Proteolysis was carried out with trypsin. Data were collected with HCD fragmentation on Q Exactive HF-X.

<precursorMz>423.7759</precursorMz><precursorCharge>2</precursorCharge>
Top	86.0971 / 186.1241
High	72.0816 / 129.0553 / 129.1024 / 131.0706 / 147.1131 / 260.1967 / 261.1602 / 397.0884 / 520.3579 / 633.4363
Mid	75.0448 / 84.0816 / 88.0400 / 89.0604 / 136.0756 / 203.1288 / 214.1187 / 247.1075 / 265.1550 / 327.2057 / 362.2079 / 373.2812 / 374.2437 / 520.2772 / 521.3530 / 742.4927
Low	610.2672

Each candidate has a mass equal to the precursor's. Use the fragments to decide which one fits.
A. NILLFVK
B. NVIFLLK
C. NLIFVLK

NVIFLLK, option B.

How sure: 99%
Matched peaks: 72.0816 -> V immonium | 84.0816 -> K-NH3 immonium | 86.0971 -> L/I immonium | 129.1024 -> y1-H2O | 147.1131 -> y1 | 186.1241 -> a2 | 214.1187 -> b2 | 260.1967 -> y2 | 261.1602 -> internal-IF | 327.2057 -> b3 | 373.2812 -> y3 | 374.2437 -> internal-IFL | 520.3579 -> y4 | 633.4363 -> y5